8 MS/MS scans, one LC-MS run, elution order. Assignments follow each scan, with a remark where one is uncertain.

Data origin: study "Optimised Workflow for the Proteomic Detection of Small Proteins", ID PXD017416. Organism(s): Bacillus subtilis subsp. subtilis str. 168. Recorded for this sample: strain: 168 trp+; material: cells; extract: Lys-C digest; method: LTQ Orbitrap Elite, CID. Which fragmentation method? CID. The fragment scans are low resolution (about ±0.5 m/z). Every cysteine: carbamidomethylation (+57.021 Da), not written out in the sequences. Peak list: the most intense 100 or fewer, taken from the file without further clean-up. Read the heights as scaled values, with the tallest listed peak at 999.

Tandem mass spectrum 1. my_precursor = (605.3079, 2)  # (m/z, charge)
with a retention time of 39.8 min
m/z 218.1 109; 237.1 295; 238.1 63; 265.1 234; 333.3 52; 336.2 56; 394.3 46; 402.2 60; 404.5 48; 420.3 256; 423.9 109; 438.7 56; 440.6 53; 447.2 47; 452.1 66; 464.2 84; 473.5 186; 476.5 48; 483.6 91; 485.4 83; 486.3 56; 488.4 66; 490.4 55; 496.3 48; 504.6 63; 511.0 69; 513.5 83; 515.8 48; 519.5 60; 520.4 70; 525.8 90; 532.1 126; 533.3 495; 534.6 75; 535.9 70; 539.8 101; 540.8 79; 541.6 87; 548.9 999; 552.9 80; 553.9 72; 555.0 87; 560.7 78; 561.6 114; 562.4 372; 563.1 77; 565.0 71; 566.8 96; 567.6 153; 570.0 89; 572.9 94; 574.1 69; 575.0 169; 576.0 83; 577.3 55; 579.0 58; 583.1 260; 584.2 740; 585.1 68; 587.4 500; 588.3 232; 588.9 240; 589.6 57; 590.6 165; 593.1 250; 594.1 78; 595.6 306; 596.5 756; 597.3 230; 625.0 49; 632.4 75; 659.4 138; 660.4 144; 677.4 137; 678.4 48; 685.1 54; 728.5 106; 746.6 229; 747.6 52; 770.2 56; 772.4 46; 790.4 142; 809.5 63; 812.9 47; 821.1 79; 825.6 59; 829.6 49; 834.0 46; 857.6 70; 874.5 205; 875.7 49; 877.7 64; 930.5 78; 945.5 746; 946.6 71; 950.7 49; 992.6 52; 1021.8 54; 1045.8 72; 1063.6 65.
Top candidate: TYAQNVISN(deam)AK - confident
Modifications: deamidation on N9; Mass error: -2.0 ppm; Residues the ladder does not order: none
Peak assignments:
y2+ 218.1
a2+ 237.1
b2+ 265.1
y3+ 333.3
b3+ 336.2
y4-H2O+ 402.2
y4+ 420.3
b4-NH3+ 447.2
b4+ 464.2
y9++ 473.5
y5+ 533.3
y10++ 555.0
p-H2O++ 596.5
y6+ 632.4
b6-H2O+ 659.4
b6-NH3+ 660.4
b6+ 677.4
b6+ isotope 678.4
y7+ 746.6
y7+ isotope 747.6
b7-H2O+ 772.4
b7+ 790.4
y8+ 874.5
y9+ 945.5
y9+ isotope 946.6
b9+ 992.6
b10+ 1063.6

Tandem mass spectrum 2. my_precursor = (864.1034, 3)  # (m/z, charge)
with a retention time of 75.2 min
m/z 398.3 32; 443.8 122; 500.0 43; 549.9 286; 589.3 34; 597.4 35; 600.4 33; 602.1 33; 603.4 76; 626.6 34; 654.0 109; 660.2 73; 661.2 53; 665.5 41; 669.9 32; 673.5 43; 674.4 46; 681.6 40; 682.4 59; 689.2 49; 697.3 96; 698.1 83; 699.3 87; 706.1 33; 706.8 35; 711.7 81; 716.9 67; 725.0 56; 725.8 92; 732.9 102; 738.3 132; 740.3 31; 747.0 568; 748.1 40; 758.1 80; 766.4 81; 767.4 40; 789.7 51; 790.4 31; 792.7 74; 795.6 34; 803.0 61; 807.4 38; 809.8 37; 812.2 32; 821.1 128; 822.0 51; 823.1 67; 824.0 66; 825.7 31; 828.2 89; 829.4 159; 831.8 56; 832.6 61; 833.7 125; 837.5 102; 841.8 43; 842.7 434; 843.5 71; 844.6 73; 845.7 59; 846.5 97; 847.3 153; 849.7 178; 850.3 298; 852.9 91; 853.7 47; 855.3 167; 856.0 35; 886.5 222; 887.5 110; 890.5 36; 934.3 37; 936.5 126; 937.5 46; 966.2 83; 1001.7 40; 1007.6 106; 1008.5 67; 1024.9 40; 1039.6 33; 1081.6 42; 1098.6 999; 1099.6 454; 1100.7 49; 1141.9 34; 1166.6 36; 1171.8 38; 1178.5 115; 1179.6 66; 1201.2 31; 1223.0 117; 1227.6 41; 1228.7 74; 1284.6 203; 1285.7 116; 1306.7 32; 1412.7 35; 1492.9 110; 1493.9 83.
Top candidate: FGREIYVAAK(carb)QGEPDPESNQALK - probable
Modifications: carbamylation on K10; Mass error: +2.3 ppm; Residues the ladder does not order: F1-I5, V7-A8, P16-E17, S18-N19, Q20-L22
Peak assignments:
y8++ 443.8
y10++ 549.9
b5+ 603.4
b11++ 654.0
b12++ 682.4
y13++ 706.8
b19+++ 711.7
b13++ 747.0
b6+ 766.4
b6+ isotope 767.4
b14++ 795.6
y15++ 828.2
a7+ 837.5
b15++ 852.9
y8+ 886.5
y8+ isotope 887.5
b8+ 936.5
b8+ isotope 937.5
b17++ 966.2
b9+ 1007.6
b9+ isotope 1008.5
y10+ 1098.6
y10+ isotope 1099.6
b10+ 1178.5
b10+ isotope 1179.6
b22++ 1223.0
y11+ 1227.6
y12+ 1284.6
y12+ isotope 1285.7
b11+ 1306.7
y13+ 1412.7
b13+ 1492.9
b13+ isotope 1493.9

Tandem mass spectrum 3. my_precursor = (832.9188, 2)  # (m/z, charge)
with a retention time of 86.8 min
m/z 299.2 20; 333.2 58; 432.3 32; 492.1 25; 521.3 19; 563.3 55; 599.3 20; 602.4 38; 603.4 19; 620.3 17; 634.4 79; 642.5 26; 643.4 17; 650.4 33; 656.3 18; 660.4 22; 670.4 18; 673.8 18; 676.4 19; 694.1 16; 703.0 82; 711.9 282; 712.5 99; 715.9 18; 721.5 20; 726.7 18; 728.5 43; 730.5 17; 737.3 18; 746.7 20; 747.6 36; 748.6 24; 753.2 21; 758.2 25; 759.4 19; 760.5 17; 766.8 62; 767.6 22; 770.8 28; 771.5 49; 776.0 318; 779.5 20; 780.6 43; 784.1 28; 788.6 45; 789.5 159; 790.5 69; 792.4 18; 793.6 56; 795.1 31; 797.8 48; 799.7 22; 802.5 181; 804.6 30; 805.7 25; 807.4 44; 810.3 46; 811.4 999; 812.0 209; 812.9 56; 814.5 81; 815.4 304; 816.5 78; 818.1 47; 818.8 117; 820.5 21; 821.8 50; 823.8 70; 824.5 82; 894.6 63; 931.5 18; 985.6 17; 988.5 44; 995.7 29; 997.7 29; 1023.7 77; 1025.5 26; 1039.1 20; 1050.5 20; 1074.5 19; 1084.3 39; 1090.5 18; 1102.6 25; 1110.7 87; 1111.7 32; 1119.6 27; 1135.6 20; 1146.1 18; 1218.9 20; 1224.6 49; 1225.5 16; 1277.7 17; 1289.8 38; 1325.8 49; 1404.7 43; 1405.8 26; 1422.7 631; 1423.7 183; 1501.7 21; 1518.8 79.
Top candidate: (carb)-AKPTNSEFIAMVADK - probable
Modifications: carbamylation on the N-terminus; Mass error: -0.5 ppm; Residues the ladder does not order: A13-D14
Peak assignments:
y3+ 333.2
y4+ 432.3
y5+ 563.3
y6+ 634.4
b6+ 642.5
y13++ 711.9
y7+ 747.6
b7+ 771.5
y14++ 776.0
y8+ 894.6
y9+ 1023.7
b10+ 1102.6
y10+ 1110.7
y10+ isotope 1111.7
y11+ 1224.6
y11+ isotope 1225.5
y12+ 1325.8
y13-H2O+ 1404.7
y13+ 1422.7
y13+ isotope 1423.7
b14-NH3+ 1501.7
b14+ 1518.8

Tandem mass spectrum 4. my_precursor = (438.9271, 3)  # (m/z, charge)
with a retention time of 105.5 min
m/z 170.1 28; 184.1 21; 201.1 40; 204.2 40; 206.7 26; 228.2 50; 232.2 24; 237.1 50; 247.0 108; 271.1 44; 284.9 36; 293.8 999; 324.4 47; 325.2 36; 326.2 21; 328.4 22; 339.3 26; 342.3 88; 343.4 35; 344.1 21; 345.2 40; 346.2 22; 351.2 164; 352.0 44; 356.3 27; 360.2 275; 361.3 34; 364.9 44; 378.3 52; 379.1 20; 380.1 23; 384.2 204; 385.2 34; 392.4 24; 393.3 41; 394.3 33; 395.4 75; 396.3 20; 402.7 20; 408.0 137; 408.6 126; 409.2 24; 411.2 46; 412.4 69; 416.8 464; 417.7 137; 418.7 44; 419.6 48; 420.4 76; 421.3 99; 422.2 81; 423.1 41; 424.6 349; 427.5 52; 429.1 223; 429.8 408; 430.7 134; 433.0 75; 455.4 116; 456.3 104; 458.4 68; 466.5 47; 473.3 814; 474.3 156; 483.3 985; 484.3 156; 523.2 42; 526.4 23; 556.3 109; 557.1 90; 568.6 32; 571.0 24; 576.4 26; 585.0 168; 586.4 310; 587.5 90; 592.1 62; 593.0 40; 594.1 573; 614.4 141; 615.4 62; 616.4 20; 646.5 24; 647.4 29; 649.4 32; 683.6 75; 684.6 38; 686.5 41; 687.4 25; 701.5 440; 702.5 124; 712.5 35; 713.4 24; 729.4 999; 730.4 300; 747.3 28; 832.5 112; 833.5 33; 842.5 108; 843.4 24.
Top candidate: (carb)-ARLVMDLIRGK - probable
Modifications: carbamylation on the N-terminus; Mass error: -0.5 ppm; Residues the ladder does not order: A1-R2
Peak assignments:
y2+ 204.2
b2+ 271.1
y5++ 293.8
y6-H2O++ or y3-H2O+ 342.3
y6++ 351.2
y3+ 360.2
y3+ isotope 361.3
b3+ 384.2
b3+ isotope 385.2
y7++ 416.8
y4-H2O+ or a4+ 455.4
y4+ 473.3
y4+ isotope 474.3
b4+ 483.3
b4+ isotope 484.3
b9++ 556.3
b10++ 585.0
y5+ 586.4
y5+ isotope 587.5
b5+ 614.4
b5+ isotope 615.4
y6+ 701.5
y6+ isotope 702.5
b6+ 729.4
b6+ isotope 730.4
y7+ 832.5
y7+ isotope 833.5
b7+ 842.5
b7+ isotope 843.4

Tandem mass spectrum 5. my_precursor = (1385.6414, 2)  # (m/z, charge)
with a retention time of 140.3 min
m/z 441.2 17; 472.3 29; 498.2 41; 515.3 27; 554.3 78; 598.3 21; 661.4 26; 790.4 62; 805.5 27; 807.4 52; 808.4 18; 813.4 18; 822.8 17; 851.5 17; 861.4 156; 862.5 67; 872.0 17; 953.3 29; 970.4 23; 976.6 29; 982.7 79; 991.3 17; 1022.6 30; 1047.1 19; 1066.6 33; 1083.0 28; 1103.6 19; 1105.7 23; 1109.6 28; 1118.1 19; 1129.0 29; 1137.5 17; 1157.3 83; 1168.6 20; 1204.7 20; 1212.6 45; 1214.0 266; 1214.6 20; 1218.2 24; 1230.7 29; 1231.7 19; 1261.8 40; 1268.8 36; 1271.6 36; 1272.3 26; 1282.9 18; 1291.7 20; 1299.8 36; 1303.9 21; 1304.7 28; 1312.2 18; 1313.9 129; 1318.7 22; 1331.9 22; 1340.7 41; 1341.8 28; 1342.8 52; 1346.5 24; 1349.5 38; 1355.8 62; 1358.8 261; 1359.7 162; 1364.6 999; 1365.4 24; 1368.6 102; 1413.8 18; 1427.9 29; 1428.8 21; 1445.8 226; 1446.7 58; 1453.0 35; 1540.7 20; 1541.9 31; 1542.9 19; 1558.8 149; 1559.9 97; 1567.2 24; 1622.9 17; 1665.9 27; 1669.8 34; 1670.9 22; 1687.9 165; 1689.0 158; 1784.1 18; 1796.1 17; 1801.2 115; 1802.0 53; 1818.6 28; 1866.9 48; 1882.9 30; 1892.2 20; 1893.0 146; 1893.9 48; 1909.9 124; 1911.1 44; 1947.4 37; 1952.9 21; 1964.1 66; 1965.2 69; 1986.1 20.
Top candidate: (carb)-TAELGYEYIELSPREDFCPFYK - likely
Peak assignments:
b5+ 515.3
y4+ 554.3
b7+ 807.4
b7+ isotope 808.4
y6+ 861.4
y6+ isotope 862.5
b8+ 970.4
y7+ 976.6
y15++ 982.7
y8+ 1105.7
y18++ 1157.3
b10+ 1212.6
y19++ 1214.0
y9+ 1261.8
y21++ 1313.9
y10-H2O+ 1340.7
y10+ 1358.8
y10+ isotope 1359.7
y11+ 1445.8
y11+ isotope 1446.7
y12-NH3+ 1541.9
y12-NH3+ isotope 1542.9
y12+ 1558.8
y12+ isotope 1559.9
b14+ 1665.9
y13-H2O+ 1669.8
y13+ 1687.9
y13+ isotope 1689.0
y14+ 1801.2
y14+ isotope 1802.0
b16-NH3+ 1893.0
b16-NH3+ isotope 1893.9
b16+ 1909.9
b16+ isotope 1911.1
y15+ 1964.1
y15+ isotope 1965.2

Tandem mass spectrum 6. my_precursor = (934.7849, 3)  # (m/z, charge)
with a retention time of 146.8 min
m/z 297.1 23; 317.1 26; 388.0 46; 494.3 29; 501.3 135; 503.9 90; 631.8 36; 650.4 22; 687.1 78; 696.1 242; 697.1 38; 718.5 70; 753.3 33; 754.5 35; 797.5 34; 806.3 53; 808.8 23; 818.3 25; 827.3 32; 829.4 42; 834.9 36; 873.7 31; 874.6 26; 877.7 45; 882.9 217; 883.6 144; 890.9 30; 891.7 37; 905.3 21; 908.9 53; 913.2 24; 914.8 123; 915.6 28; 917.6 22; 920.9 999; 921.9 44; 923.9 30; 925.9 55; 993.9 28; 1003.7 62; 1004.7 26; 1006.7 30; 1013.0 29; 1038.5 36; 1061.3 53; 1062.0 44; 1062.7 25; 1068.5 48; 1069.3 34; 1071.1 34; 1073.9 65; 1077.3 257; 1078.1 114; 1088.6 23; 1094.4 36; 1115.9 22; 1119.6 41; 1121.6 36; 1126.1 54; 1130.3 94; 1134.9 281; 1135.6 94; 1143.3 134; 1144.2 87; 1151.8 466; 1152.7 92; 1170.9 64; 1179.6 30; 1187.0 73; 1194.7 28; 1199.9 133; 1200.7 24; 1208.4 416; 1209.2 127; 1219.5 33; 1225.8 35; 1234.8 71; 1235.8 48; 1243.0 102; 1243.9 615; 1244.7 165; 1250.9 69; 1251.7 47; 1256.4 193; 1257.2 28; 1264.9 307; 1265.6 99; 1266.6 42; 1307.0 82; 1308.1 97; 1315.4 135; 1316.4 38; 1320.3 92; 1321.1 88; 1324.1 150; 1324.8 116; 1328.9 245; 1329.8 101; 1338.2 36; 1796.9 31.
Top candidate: (carb)-LCAFDFIEEEDRLDRYADLIQK - probable
Modifications: carbamylation on the N-terminus; Mass error: -0.1 ppm; Residues the ladder does not order: A3-F4, I7-D11, R12-L13, R15-D18
Peak assignments:
b2+ 317.1
y4+ 501.3
y8++ 503.9
b5+ 650.4
y11++ 696.1
b6+ 797.5
y14++ or y21+++ 882.9
y16++ 1003.7
y8+ 1006.7
y17++ 1077.3
y9+ 1121.6
y18++ 1134.9
b18++ 1151.8
y19++ or b19++ 1208.4
y20++ 1243.9
b20++ 1264.9
y21++ 1324.1
b21++ 1328.9
b14+ 1796.9

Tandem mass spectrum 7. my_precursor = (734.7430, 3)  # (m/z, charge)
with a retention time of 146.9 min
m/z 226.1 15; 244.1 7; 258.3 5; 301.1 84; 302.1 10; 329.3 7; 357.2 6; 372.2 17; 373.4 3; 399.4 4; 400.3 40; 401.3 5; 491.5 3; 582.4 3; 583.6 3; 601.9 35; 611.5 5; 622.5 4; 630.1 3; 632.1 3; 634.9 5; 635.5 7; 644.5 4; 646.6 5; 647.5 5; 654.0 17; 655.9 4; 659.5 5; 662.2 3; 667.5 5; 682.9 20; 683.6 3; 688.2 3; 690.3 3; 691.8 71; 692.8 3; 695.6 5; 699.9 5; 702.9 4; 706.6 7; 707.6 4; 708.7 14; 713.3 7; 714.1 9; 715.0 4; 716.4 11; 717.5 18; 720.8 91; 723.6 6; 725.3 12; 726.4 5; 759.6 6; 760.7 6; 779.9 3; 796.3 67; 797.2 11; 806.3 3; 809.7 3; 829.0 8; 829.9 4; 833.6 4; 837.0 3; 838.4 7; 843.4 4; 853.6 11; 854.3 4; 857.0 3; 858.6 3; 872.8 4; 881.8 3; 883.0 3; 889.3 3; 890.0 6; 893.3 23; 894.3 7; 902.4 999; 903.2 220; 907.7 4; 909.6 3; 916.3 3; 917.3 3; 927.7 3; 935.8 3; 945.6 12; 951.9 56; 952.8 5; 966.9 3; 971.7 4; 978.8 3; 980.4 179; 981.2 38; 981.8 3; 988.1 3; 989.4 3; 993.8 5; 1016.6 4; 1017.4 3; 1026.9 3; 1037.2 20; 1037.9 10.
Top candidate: (carb)-SLGVPDAAARLYSVLEELKK - possible
Peak assignments:
b3+ 301.1
b4+ 400.3
b4+ isotope 401.3
y16+++ 601.9
y14++ 796.3
y16++ 902.4
y17++ 951.9
y18++ 980.4

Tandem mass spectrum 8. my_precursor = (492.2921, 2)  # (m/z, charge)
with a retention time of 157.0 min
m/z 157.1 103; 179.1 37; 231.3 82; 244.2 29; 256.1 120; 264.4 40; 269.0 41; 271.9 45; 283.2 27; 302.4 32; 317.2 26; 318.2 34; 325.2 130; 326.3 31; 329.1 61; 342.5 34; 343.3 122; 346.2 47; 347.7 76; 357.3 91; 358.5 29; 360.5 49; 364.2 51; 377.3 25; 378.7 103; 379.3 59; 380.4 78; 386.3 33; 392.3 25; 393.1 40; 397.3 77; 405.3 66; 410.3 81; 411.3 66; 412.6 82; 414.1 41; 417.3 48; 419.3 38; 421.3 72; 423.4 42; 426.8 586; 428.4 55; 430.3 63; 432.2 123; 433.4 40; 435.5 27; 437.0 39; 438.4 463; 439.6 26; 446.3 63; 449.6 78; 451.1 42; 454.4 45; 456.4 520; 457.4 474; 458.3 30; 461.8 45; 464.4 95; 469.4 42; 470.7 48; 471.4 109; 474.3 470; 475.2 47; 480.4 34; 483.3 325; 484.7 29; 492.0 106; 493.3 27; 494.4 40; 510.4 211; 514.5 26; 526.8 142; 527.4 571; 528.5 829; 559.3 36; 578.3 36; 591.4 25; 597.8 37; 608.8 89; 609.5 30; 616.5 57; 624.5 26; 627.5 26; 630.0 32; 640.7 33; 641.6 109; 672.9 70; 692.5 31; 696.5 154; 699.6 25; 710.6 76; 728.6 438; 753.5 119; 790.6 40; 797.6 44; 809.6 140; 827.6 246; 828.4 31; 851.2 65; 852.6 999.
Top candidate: (carb)-IVSLAPEVI - probable
Modifications: carbamylation on the N-terminus; Mass error: -0.3 ppm; Residues the ladder does not order: none
Peak assignments:
b1+ 157.1
y2+ 231.3
b2+ 256.1
b3-H2O+ 325.2
b3+ 343.3
b4-H2O+ 438.4
b4+ 456.4
y4+ 457.4
y4+ isotope 458.3
p-H2O++ 483.3
y5-H2O+ 510.4
b5+ 527.4
y5+ 528.5
b6+ 624.5
y6+ 641.6
y7+ 728.6
b7+ 753.5
y8-H2O+ 809.6
y8+ 827.6
y8+ isotope 828.4
b8+ 852.6